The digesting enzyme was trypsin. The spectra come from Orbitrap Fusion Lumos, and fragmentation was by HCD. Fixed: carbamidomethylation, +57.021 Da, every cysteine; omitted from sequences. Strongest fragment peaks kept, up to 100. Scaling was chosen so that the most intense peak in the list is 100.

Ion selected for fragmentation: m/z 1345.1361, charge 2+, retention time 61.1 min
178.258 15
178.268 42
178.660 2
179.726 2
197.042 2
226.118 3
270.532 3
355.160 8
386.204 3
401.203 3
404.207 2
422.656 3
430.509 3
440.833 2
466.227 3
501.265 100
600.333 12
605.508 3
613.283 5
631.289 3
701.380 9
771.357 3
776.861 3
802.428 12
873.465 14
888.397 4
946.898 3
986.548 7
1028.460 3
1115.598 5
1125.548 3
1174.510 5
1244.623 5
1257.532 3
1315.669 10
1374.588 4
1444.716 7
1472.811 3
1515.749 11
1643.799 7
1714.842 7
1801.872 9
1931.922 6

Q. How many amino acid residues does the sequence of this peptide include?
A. The peptide has 26 residues.

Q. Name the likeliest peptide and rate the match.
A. IGTETEGAESAQAEAEELATTVPQEK (high, 99%)

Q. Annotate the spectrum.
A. 226.118 int(PQ) | 355.160 int(PQE) | 386.204 y3-H2O+ | 401.203 b4+ | 404.207 y3+ | 501.265 y4+ | 600.333 y5+ | 613.283 b6-H2O+ | 631.289 b6+ | 701.380 y6+ | 802.428 y7+ | 873.465 y8+ | 888.397 b9+ | 986.548 y9+ | 1028.460 b11-H2O+ | 1115.598 y10+ | 1174.510 b12+ | 1244.623 y11+ | 1315.669 y12+ | 1374.588 b14+ | 1444.716 y13+ | 1515.749 y14+ | 1643.799 y15+ | 1714.842 y16+ | 1801.872 y17+

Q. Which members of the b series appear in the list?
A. b4, b6, b9, b12 and b14.

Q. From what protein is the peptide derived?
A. Amphiphysin (AMPH, A0A8I5R771, Papio anubis), residues 689 to 714.

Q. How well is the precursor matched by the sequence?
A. Error -1.4 ppm vs. calculated m/z 1345.1380.

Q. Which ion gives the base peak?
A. The peak at m/z 501.265 comes from y4+, that is, the last 4 residues (PQEK), charge 1+.